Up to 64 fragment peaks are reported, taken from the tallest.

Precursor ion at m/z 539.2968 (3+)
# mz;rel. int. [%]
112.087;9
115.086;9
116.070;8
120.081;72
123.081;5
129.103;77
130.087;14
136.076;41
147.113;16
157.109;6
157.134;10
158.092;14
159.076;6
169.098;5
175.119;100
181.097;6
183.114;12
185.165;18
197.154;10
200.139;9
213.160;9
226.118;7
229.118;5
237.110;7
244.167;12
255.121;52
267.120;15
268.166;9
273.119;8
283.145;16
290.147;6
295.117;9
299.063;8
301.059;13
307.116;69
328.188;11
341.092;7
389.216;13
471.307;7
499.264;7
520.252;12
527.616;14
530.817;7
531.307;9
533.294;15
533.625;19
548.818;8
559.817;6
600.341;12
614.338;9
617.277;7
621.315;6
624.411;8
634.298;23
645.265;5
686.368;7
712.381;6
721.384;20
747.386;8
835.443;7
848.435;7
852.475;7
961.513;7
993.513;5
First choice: QVRDRLTINMVDR (confident, 99%)
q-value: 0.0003
Residues the ladder does not order: Q1-D4
Peaks accounted for:
- R-NH3 immonium, 112.09
- y_1-H2O, 157.11
- y_1-NH3, 158.09
- y_1, 175.12
- a_2, 200.14
- y_2-NH3, 273.12
- y_2, 290.15
- b_5++, 328.19
- y_3, 389.22
- b_4, 499.26
- y_4, 520.25
- precursor-H2O+++, 533.29
- precursor-NH3+++, 533.63
- b_9++, 548.82
- b_10++, 614.34
- y_5-NH3, 617.28
- y_5, 634.30
- y_11-NH3++, 686.37
- b_12-H2O++, 712.38
- b_12++, 721.38
- y_6, 747.39
- y_7, 848.44
- b_7-NH3, 852.48
- y_8, 961.51

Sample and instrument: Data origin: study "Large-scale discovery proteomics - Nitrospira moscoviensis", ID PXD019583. Sample origin: Nitrospira moscoviensis. Recorded for this sample: strain: M-1; genome: NZ_CP011801.1; material: cells; medium: NOB mineral salts medium with nitrite; setting: membrane bioreactor, steady state; extract: membrane protein fraction (DDM solubilised). Peptides were generated by digestion with trypsin. Which instrument? Q Exactive.